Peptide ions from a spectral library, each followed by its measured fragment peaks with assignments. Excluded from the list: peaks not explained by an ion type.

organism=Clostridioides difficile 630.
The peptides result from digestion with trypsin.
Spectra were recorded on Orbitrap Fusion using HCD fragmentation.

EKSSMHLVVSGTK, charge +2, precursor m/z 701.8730
147.113: 0.66 <y1>
213.158: 0.16 <LV internal>
240.134: 1.00 <b2-H2O>
248.160: 0.40 <y2>
305.183: 0.51 <y3>
327.165: 0.24 <b3-H2O>
345.179: 0.32 <b3>
392.213: 0.83 <y4>
443.172: 0.20 <SSMH internal>
491.285: 0.89 <y5>
573.300: 0.35 <y11++>
590.351: 0.66 <y6>
637.338: 0.23 <y12++>
682.305: 0.23 <b6-H2O>
692.869: 0.86 <parent-H2O++>
840.495: 0.66 <y8>
894.448: 0.24 <b8-H2O>
912.474: 0.27 <b8>
993.538: 0.21 <b9-H2O>
1058.576: 0.29 <y10>
1145.601: 0.82 <y11>
Chance of being right: 99%